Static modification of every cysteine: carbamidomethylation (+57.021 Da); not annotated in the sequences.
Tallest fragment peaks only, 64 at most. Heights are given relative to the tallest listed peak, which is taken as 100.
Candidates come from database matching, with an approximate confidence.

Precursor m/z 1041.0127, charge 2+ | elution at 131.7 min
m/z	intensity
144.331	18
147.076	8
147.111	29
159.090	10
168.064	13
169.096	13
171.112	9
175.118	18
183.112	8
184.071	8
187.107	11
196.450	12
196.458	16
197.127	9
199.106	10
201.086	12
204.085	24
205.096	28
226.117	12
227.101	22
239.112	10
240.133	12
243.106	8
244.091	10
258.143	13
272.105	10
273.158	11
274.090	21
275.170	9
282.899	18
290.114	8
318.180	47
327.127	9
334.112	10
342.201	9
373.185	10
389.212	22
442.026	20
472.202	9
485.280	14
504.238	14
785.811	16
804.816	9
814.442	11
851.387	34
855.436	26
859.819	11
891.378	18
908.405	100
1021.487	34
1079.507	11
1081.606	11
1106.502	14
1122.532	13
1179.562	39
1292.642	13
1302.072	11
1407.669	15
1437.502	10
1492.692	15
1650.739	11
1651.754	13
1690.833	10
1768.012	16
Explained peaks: 147.111: y1+ +K, 275.170: y2+ +Q, 389.212: y3+ +N, 504.238: y4+ +D, 851.387: y7+ +PSY, 908.405: y8+ +G, 1021.487: y9+ +I, 1122.532: y10+ +T, 1179.562: y11+ +G, 1292.642: y12+ +L, 1407.669: y13+ +D, 1650.739: y15+ +DQ, 205.096: b2+ +FG, 318.180: b3+ +L, 258.143: y2-NH3+, 891.378: y8-NH3+, 171.112: internal-GL, 243.106: internal-NQ, 244.091: internal-DQ, 342.201: internal-LLD, 472.202: internal-LDQD, 1651.754: y15+ isotope
Proposed sequence: FGLLDQDLGTIGPSYDNQK
Posterior probability: 99%
Next best: none close
Mods: none
Elemental formula: C92H141N23O32
Monoisotopic mass: 2080.0113 Da
Precursor mass error: -0.2 ppm
Cleavages seen: 14 of 18
From protein: Set1/Ash2 histone methyltransferase complex subunit ASH2 (ASH2L, A0A671YJ81)
Residues: 244-262
Taxon: Sparus aurata
Neutral mass: 2080.011 Da
Order not shown by the fragments: F1-G2, D5-Q6, P13-Y15

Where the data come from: Source organism: Sparus aurata. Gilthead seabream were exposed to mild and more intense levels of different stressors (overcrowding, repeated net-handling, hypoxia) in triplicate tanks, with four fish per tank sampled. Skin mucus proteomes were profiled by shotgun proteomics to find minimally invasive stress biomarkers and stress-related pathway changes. Conditions of this sample: material: skin mucus; treatment: hypoxia. Proteins were subjected to digestion with trypsin. These spectra were measured on Q Exactive.